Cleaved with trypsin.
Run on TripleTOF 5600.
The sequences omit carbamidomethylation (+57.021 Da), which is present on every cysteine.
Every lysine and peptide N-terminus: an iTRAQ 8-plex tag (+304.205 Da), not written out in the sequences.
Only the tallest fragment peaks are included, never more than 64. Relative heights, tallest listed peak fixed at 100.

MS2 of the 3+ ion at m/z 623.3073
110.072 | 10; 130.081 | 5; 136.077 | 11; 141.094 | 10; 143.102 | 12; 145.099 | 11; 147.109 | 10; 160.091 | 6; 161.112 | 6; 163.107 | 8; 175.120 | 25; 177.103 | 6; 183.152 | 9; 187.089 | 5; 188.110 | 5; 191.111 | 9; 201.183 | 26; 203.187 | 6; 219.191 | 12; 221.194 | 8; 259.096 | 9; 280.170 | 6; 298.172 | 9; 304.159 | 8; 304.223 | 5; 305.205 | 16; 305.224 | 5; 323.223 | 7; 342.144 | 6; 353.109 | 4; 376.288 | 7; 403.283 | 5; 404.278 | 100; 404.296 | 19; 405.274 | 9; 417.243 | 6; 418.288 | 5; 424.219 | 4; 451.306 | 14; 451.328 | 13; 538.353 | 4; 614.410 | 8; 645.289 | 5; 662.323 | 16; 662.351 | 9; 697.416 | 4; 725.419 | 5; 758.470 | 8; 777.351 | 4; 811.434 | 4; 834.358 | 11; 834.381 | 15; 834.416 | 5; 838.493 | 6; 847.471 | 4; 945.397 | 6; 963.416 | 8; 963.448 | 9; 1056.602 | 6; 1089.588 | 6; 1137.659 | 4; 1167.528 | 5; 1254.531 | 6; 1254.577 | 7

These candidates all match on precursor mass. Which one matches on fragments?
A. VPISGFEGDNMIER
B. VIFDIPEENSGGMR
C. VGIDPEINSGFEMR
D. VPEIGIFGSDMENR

VPISGFEGDNMIER, candidate A. Tally of matched b and y ions: 12 for A, 2 for B, 2 for C and 2 for D.

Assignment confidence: 0.99
Interpreted peaks: 175.120 [y1], 298.172 [int PIS], 304.159 [y2], 376.288 [a1], 404.278 [b1], 405.274 [b1 13C], 417.243 [y3], 614.410 [b3], 645.289 [y5-NH3], 662.323 [y5], 758.470 [b5], 777.351 [y6], 834.381 [y7], 945.397 [y8-H2O], 963.416 [y8], 1167.528 [y10], 1254.531 [y11]